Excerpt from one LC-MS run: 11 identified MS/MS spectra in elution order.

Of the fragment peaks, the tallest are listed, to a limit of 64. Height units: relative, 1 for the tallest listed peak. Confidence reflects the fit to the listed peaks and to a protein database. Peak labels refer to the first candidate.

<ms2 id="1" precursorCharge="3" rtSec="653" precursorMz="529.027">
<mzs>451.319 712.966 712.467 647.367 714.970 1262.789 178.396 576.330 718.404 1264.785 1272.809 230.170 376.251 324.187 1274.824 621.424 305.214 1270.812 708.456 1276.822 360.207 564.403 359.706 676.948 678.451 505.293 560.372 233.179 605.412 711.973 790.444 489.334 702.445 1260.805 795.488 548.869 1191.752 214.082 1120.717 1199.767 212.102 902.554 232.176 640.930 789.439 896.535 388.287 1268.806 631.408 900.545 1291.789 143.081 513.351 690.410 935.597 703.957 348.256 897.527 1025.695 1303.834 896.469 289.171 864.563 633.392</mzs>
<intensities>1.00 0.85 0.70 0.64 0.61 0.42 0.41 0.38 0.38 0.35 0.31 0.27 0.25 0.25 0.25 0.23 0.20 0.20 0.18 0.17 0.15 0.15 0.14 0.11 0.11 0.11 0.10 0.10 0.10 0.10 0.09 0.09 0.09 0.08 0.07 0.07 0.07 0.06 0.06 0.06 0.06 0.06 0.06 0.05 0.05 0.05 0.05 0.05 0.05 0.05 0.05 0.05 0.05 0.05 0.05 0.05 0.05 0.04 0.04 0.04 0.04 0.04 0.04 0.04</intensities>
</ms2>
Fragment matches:
ion	m/z
y1 +K(+304.21)	451.319
y4 +AAK(+304.21)	1025.695
y4²⁺	513.351
y5²⁺ +A	548.869
y6²⁺ +L	605.412
b1 +(+304.21)-A	376.251
b2 +L	489.334
b3 +A	560.372
b4 +A	631.408
b5 +A	702.445
a1	348.256
whole tag	305.214
Top candidate: (+304.21)-ALAAAK(+304.21)K(+304.21), 0.99

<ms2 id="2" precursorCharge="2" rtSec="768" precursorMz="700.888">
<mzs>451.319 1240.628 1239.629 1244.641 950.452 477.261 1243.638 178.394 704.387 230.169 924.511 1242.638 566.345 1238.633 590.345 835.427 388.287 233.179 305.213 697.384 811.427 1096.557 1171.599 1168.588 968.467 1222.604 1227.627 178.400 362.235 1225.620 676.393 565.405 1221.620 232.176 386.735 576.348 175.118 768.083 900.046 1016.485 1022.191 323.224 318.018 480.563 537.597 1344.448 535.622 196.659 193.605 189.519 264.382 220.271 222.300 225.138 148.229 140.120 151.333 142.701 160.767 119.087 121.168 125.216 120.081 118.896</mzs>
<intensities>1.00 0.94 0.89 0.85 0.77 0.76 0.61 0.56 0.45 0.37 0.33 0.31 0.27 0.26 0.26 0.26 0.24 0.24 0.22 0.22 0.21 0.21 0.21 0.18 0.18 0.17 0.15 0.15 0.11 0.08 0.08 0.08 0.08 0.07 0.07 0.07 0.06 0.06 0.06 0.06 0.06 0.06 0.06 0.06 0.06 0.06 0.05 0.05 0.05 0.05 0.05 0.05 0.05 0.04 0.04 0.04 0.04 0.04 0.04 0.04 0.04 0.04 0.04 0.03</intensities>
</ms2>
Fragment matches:
ion	m/z
y1 +K(+304.21)	451.319
y2 +D	566.345
y3 +M	697.384
y4 +N	811.427
y5 +L	924.511
b1 +(+304.21)-G	362.235
b2 +D	477.261
b3 +L	590.345
b4 +N	704.387
b5 +M	835.427
b6 +D	950.452
a4	676.393
whole tag	305.213
Top candidate: (+304.21)-GDLNMDK(+304.21), 0.99

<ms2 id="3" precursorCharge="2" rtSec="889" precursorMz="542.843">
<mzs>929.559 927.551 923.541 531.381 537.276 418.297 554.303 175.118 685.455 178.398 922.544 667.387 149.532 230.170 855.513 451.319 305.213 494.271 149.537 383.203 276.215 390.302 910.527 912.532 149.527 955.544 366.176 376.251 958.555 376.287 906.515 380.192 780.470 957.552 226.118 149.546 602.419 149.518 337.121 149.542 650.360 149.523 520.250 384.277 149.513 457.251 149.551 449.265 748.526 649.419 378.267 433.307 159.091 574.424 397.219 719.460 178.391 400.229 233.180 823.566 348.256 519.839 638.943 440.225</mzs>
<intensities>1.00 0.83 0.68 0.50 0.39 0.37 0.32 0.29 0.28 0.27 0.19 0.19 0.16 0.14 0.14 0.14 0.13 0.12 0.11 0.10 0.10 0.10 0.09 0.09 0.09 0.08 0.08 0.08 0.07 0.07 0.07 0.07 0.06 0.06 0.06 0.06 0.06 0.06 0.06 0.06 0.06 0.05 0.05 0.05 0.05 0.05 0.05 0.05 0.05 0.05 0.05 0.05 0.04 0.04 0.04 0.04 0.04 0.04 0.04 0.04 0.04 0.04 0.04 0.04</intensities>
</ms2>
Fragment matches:
ion	m/z
y1 +R	175.118
y3 +PQ	400.229
y4 +G	457.251
y5 +P	554.303
y6 +L	667.387
b1 +(+304.21)-L	418.297
b2 +L	531.381
b4 +PG	685.455
y3-NH3	383.203
y4-NH3	440.225
y5-NH3	537.276
y6-NH3	650.360
a1	390.302
int PGPQ	380.192
whole tag	305.213
Top candidate: (+304.21)-LLPGPQR, 0.98

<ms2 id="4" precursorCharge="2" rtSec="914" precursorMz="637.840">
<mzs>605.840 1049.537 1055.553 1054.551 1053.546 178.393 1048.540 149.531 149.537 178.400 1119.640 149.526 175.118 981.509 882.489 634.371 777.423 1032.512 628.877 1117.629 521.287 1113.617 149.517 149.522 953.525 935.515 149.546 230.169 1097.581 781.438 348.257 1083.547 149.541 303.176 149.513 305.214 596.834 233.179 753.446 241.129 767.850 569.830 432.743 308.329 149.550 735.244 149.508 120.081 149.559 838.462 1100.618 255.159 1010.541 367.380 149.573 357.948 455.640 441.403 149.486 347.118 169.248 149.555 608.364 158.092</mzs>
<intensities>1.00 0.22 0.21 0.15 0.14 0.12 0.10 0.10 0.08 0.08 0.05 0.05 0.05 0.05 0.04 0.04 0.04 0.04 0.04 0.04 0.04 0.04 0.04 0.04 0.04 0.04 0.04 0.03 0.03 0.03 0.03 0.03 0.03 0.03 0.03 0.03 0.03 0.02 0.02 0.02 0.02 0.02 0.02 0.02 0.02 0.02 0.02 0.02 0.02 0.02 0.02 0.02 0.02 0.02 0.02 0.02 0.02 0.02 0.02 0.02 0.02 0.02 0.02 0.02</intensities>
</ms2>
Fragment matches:
ion	m/z
y1 +R	175.118
b2 +(+304.21)-ES	521.287
b3 +L	634.371
b4 +F	781.438
b5 +T	882.489
b6 +A	953.525
y1-NH3	158.092
y7-CH4SO	777.423
b6-H2O	935.515
a4	753.446
prec-CH4SO²⁺	605.840
imm. F	120.081
whole tag	305.214
Top candidate: (+304.21)-ESLFTAM(+15.99)R, 0.90

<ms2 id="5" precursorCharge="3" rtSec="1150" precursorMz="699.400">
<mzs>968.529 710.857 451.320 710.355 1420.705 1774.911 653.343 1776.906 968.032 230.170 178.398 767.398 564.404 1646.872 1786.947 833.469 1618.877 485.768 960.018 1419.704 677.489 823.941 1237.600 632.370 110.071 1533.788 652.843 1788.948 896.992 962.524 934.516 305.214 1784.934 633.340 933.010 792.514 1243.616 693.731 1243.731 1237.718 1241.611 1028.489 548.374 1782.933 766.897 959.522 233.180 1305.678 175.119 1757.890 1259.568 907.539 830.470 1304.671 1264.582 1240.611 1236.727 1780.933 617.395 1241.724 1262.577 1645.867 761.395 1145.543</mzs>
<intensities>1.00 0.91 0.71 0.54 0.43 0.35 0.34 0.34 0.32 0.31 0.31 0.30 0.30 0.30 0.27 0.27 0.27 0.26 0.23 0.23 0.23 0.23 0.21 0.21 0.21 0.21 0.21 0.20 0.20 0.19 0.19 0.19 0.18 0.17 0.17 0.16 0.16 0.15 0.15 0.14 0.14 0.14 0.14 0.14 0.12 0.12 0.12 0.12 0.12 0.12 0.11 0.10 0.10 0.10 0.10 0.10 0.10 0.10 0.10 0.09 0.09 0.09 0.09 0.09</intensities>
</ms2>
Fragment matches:
ion	m/z
y1 +K(+304.21)	451.320
y2 +L	564.404
y3 +L	677.489
y4 +D	792.514
y5 +D	907.539
b9	1304.671
b9²⁺	652.843
b10 +D	1419.704
b10²⁺	710.355
b11²⁺ +L	766.897
b12 +L	1645.867
b3-NH3	632.370
b5-NH3	830.470
prec-NH3³⁺	693.731
whole tag	305.214
b10²⁺ iso1	710.857
b9 iso1	1305.678
Top candidate: (+304.21)-STRPTVNEDDLLK(+304.21), 0.90

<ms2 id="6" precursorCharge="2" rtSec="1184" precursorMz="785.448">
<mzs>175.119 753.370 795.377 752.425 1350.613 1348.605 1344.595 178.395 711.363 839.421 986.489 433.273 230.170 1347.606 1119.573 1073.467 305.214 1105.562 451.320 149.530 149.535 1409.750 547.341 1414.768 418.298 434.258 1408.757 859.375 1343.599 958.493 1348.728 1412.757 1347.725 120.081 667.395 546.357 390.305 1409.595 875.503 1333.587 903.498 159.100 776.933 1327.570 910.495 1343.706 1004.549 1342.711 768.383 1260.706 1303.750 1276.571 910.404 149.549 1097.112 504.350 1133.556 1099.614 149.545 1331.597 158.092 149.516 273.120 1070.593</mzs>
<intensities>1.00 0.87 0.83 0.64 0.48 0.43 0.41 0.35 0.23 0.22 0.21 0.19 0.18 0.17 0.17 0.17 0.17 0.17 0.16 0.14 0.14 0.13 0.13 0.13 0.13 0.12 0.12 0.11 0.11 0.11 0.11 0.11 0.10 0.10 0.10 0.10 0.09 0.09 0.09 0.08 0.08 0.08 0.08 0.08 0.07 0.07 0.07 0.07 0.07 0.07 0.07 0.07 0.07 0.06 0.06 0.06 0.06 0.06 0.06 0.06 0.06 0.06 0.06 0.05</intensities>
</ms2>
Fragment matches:
ion	m/z
y1 +K(+304.21)	451.320
y3 +TD	667.395
y5 +GW	910.495
b1 +(+304.21)-L	418.298
b2 +Q	546.357
b5 +NGW	903.498
b6 +T	1004.549
b7 +D	1119.573
a1	390.305
a5	875.503
prec-NH3²⁺	776.933
whole tag	305.214
Top candidate: (+304.21)-LQNGWTDK(+304.21), 0.90

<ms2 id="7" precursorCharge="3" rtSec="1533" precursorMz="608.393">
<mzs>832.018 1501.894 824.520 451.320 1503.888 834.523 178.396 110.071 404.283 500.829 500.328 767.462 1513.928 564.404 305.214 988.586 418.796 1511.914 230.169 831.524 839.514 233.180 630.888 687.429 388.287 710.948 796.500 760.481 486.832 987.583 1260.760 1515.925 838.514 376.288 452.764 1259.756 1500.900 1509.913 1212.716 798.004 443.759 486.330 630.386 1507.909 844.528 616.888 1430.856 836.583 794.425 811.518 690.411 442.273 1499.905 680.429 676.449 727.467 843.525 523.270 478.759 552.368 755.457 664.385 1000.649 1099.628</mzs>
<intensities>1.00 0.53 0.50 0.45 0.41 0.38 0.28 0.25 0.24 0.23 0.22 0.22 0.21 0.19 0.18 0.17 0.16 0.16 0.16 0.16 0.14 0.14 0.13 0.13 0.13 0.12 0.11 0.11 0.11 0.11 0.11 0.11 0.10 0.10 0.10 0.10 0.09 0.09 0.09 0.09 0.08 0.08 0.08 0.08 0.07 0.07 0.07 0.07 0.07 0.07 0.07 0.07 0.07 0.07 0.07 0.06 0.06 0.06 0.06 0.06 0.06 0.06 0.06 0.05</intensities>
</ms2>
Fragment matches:
ion	m/z
y1 +K(+304.21)	451.320
y2 +I	564.404
y3 +Y	727.467
y4 +P	824.520
y5 +Y	987.583
b1 +(+304.21)-V	404.283
b2 +K(+304.21)	836.583
b2²⁺	418.796
b3²⁺ +Y	500.328
b5 +PY	1259.756
b5²⁺	630.386
a1	376.288
whole tag	305.214
b3²⁺ iso1	500.829
b5 iso1	1260.760
Top candidate: (+304.21)-VK(+304.21)YPYIK(+304.21), 0.99

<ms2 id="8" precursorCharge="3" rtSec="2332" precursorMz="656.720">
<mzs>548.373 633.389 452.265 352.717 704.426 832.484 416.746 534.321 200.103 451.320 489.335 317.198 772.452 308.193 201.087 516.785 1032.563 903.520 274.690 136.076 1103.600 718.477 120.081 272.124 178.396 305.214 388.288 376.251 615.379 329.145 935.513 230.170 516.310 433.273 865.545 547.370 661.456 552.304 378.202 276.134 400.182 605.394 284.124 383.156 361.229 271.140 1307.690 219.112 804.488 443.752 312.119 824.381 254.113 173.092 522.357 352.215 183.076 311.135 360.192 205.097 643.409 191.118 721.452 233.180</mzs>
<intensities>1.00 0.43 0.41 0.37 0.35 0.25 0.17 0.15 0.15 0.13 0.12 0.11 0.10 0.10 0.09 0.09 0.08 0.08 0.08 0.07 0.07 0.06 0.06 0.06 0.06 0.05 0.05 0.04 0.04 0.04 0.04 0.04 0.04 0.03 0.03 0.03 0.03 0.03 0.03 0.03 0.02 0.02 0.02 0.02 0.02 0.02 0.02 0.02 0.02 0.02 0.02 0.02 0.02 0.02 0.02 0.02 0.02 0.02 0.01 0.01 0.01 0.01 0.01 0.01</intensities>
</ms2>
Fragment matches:
ion	m/z
y1 +K(+304.21)	451.320
y2 +P	548.373
y2²⁺	274.690
y3 +I	661.456
y4 +G	718.477
y5 +F	865.545
b2 +(+304.21)-GA	433.273
b3 +T	534.321
b4 +V	633.389
b5 +A	704.426
b6 +Q	832.484
b7 +A	903.520
b8 +E	1032.563
b9 +A	1103.600
b11 +FG	1307.690
b3-H2O	516.310
b4-H2O	615.379
a4	605.394
a6	804.488
int AT	173.092
int AE-H2O	183.076
int AF-CO	191.118
int AQ	200.103
int AE	201.087
int FG	205.097
int AF	219.112
int AEA-H2O	254.113
int AQA	271.140
int AEA	272.124
int AFG	276.134
int QAE-H2O	311.135
int QAE	329.145
int AQAE	400.182
imm. F	120.081
whole tag	305.214
Top candidate: (+304.21)-GATVAQAEAFGIPK(+304.21), 0.98

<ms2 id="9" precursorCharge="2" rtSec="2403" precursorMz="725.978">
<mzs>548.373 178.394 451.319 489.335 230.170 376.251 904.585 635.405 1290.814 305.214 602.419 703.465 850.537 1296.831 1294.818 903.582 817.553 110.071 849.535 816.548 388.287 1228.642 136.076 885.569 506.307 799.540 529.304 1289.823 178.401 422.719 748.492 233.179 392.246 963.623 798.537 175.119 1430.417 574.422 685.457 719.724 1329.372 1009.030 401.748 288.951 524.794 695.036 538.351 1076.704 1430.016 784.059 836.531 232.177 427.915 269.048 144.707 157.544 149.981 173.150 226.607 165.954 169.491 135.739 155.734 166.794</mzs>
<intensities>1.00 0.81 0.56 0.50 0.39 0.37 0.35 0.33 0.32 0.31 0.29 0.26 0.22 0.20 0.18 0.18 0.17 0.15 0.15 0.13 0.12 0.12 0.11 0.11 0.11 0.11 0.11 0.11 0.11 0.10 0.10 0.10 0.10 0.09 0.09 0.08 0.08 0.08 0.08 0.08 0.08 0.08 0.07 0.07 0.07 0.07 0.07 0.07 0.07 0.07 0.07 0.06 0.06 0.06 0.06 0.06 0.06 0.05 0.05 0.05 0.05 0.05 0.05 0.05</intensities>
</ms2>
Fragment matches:
ion	m/z
y1 +K(+304.21)	451.319
y2 +P	548.373
y3 +S	635.405
y4 +L	748.492
y5 +T	849.535
y7²⁺ +LI	538.351
b1 +(+304.21)-A	376.251
b2 +L	489.335
b3 +I	602.419
b4 +T	703.465
b5 +L	816.548
b6 +S	903.582
b4-H2O	685.457
b5-H2O	798.537
b6-H2O	885.569
a3	574.422
whole tag	305.214
Top candidate: (+304.21)-ALITLSPK(+304.21), 0.99

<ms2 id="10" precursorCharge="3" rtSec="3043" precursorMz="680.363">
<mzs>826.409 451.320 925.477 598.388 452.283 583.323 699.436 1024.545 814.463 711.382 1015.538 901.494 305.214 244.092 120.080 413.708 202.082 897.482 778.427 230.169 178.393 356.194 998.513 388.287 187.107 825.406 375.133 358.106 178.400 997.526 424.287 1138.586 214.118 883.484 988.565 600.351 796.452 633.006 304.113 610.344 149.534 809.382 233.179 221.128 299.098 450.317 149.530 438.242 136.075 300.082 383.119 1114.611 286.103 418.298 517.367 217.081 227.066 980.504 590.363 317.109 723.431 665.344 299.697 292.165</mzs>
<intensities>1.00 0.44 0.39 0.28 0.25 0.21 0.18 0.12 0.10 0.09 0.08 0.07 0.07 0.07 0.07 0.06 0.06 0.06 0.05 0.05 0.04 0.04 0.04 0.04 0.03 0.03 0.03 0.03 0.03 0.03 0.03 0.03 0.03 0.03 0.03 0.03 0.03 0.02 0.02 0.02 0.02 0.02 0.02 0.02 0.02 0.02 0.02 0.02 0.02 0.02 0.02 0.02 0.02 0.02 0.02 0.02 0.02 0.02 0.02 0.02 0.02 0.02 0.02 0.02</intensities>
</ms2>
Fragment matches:
ion	m/z
y1 +K(+304.21)	451.320
y2 +F	598.388
y2²⁺	299.697
y3 +T	699.436
y4 +D	814.463
y5 +S	901.494
y6 +N	1015.538
y7 +V	1114.611
b1 +(+304.21)-F	452.283
b2 +M	583.323
b3 +Q	711.382
b4 +D	826.409
b5 +V	925.477
b6 +V	1024.545
b7 +N	1138.586
y4-H2O	796.452
y5-H2O	883.484
y6-H2O	997.526
y6-NH3	998.513
b4-NH3	809.382
a1	424.287
a5	897.482
int NS	202.082
int VN	214.118
int DT	217.081
int QD	244.092
int SDT-H2O	286.103
int NSD-H2O	299.098
int SDT	304.113
int NSD	317.109
int MQD	375.133
imm. F	120.080
whole tag	305.214
Top candidate: (+304.21)-FMQDVVNSDTFK(+304.21), 0.99

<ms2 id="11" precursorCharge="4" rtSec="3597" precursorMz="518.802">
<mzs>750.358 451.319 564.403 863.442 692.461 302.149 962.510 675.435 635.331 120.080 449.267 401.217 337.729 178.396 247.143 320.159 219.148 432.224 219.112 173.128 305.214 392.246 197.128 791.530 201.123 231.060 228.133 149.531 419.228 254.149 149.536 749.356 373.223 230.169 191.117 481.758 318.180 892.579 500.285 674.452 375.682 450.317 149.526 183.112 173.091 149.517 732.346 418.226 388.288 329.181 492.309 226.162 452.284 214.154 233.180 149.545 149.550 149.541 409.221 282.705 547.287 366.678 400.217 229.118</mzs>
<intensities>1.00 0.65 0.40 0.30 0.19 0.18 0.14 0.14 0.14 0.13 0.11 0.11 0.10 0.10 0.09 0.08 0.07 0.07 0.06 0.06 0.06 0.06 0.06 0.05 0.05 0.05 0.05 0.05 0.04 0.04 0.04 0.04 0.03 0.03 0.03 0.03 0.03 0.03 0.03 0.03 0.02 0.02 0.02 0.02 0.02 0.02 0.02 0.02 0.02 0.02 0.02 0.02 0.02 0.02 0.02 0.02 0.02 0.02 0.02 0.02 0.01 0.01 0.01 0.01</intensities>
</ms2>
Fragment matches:
ion	m/z
y1 +K(+304.21)	451.319
y1²⁺	226.162
y2 +L	564.403
y2²⁺	282.705
y3 +Q	692.461
y4 +V	791.530
y5 +T	892.579
b1 +(+304.21)-S	392.246
b2 +G	449.267
b4 +AD	635.331
b5 +D	750.358
b6 +I	863.442
b7 +V	962.510
y3-H2O	674.452
y3-NH3	675.435
b5-H2O	732.346
a3	492.309
int AT	173.091
int TV-CO	173.128
int TV-H2O	183.112
int FA-CO	191.117
int TV	201.123
int FA	219.112
int VF-CO	219.148
int VQ	228.133
int DI	229.118
int DD	231.060
int VF	247.143
int FAT-H2O	302.149
int VFA	318.180
int FAT	320.159
int TVQ	329.181
int ATVQ	400.217
int VFAT	419.228
imm. F	120.080
whole tag	305.214
Top candidate: (+304.21)-SGADDIVFATVQLK(+304.21), 0.99

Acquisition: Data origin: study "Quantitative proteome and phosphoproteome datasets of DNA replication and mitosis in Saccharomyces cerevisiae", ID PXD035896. Origin (species): Saccharomyces cerevisiae. The protease here was trypsin. Fragmentation = HCD.